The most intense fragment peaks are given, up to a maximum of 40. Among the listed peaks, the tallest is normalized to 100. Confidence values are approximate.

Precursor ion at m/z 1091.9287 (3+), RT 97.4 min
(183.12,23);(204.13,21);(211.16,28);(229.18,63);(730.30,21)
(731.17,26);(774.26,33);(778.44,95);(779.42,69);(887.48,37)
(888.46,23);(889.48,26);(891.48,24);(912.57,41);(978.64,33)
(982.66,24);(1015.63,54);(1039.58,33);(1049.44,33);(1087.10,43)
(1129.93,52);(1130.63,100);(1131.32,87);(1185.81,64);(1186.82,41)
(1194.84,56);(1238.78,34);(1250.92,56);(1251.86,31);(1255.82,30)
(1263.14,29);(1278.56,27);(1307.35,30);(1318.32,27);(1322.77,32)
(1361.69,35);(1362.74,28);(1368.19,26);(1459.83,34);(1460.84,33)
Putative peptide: LFADAQQLQPLQVYQAPLSLATVPHQALGR (confidence 90%)
Modified residues: none; Molecular formula: C149H237N41O42; Precursor mass error: -0.8 ppm; Source protein: Histone deacetylase 5 (Hdac5, Q9Z2V6); Protein positions: 618-647; Measured neutral mass: 3272.764 Da
Interpreted peaks:
(183.12,23) ?;(204.13,21) ?;(211.16,28) ?;(229.18,63) ?;(730.30,21) y14²⁺
(731.17,26) ?;(774.26,33) b7;(778.44,95) y7;(779.42,69) ?;(887.48,37) b8
(888.46,23) b8 M+1;(889.48,26) ?;(891.48,24) ?;(912.57,41) ?;(978.64,33) y9
(982.66,24) ?;(1015.63,54) b9;(1039.58,33) ?;(1049.44,33) y10;(1087.10,43) ?
(1129.93,52) ?;(1130.63,100) y21²⁺;(1131.32,87) ?;(1185.81,64) ?;(1186.82,41) ?
(1194.84,56) ?;(1238.78,34) ?;(1250.92,56) y23²⁺;(1251.86,31) ?;(1255.82,30) ?
(1263.14,29) ?;(1278.56,27) ?;(1307.35,30) ?;(1318.32,27) ?;(1322.77,32) ?
(1361.69,35) ?;(1362.74,28) ?;(1368.19,26) ?;(1459.83,34) y14;(1460.84,33) y14 M+1

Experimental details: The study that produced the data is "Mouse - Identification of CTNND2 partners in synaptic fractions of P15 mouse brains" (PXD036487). The specimen is from Mus musculus. The sample: strain: Swiss; material: brain synaptic membrane fraction; time: postnatal day 15. Cleavage enzyme: trypsin. Acquisition: HCD on Orbitrap Fusion. Expect fragment mass errors of up to 0.5 m/z.